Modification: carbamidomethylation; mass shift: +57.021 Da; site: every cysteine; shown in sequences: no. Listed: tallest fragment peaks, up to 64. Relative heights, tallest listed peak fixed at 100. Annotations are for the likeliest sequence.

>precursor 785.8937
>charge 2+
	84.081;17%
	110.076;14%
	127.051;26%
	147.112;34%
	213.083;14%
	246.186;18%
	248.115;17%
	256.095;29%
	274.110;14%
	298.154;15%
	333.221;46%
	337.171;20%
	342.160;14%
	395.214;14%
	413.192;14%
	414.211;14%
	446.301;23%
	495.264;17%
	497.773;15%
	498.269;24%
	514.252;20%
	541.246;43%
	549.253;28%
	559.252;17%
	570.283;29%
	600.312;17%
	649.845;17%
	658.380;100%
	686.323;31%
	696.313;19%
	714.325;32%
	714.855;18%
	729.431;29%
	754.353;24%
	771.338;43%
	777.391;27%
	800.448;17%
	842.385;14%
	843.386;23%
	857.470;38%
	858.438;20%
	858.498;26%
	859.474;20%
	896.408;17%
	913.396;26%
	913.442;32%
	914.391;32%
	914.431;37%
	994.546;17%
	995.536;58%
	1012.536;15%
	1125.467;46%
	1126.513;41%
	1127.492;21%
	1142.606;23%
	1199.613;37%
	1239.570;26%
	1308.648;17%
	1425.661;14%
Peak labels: y1 +K = 147.112, y2 +V = 246.186, y3 +S = 333.221, y4 +I = 446.301, y6 +PD = 658.380, y7 +A = 729.431, y8 +A = 800.448, y9 +G = 857.470, y10 +H = 994.546, y10^2 = 497.773, b3 +GSE = 274.110, b7 = 714.325, b8 +G = 771.338, b9 +A = 842.385, b2-H2O = 127.051, b3-H2O = 256.095, b6-H2O = 559.252, b7-H2O = 696.313, precursor-NH3^2 = 777.391, internal GFH = 342.160, imm(K-NH3) = 84.081
Proposed peptide: GSEVGFHGAAPDISVK, probability 99%
Calculated monoisotopic mass: 1569.7787 Da
Mass error: -3.7 ppm
Matched intensity: 39%
Cleavages seen: 10 of 15
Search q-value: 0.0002
Order taken from the database: G1-E3, V4-F6, P11-D12

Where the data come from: Taxonomy: Homo sapiens. Tryptic digest of 4 µg cell lysate injected directly on a 2 m, 100 µm i.d. monolithic silica C18 capillary column; 8 h gradient at 500 nL/min; TripleTOF 5600; UniProt search, 1% FDR. Proteins were cut into peptides with trypsin. What were the spectra measured on? TripleTOF 5600.